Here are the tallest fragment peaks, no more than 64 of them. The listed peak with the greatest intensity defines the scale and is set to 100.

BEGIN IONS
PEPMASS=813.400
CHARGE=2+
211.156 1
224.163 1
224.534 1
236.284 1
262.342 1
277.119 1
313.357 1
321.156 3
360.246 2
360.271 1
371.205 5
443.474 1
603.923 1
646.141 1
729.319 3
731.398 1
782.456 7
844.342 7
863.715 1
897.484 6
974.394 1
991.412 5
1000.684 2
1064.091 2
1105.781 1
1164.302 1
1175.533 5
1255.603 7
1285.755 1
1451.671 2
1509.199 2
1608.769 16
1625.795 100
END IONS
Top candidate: RVDNEDDFIALYR - firm
Calculated mass: 1624.7845 Da | Explained intensity: 78% | Bonds covered: 6 of 12 | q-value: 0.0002 | Organism: Saccharomyces cerevisiae | Neutral mass: 1624.785 Da | Order not fixed by the main ion series: R1-D3, N4-D6, I9-A10, L11-Y12
Labelled peaks:
321.156	y2-NH3
371.205	b3
729.319	b6
782.456	y6
844.342	b7
897.484	y7
974.394	b8-NH3
991.412	b8
1175.533	b10
1255.603	y10
1451.671	b12
1625.795	parent

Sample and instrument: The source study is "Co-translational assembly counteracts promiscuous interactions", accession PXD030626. The sample under study is from Saccharomyces cerevisiae. Experimental condition: material: affinity pull-down eluate. Digestion protease: trypsin. The measurements were made on Orbitrap Fusion Lumos. Multiply charged fragments may be listed at their singly charged m/z, since the data were charge-deconvoluted.